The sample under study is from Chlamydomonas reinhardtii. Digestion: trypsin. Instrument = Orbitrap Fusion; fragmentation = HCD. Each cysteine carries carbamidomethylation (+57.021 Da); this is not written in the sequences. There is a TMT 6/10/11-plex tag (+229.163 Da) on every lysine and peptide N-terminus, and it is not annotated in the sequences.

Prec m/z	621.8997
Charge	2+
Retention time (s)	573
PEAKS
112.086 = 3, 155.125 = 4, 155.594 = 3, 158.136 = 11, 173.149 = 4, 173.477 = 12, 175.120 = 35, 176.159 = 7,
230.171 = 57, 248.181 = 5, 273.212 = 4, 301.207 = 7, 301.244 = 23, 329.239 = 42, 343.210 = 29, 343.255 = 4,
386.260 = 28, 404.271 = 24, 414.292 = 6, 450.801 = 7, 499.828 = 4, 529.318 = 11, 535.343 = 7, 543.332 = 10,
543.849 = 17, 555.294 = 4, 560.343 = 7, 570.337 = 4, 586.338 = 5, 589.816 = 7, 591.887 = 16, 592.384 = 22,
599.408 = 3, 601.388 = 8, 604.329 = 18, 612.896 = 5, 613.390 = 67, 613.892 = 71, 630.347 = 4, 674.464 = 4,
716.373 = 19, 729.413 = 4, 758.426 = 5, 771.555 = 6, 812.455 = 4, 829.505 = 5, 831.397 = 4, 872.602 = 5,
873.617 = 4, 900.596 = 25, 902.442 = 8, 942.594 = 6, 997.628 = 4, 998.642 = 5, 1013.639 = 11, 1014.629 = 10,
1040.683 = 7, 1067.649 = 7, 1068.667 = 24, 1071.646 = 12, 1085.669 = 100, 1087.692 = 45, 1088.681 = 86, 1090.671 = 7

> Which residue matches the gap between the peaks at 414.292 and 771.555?
Gap: 357.263 | Match: lysine (K) with a TMT 6/10/11-plex tag | Residue mass: 357.258

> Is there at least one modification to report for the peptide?
No, none.

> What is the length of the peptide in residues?
7 residues in total.

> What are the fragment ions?
mz,ion
175.12,y1
343.21,y3
829.51,y5
942.59,y6
301.21,b1
414.29,b2
771.56,b3
900.60,b4
450.80,b4^2
1068.67,b6
273.21,a1
872.60,a4
1040.68,a6
612.90,precursor-H2O^2
613.39,precursor-NH3^2
112.09,immonium R-NH3
230.17,intact tag
613.89,precursor-NH3^2 M+1

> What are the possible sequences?
ALKEPAR
Match probability: 99%
Looks chimeric with: LADGTAPGTGR, charge 2, m/z 622.84; its peaks: b3 529.32, b4 586.34, y8 716.37, b6 758.43, y9 831.40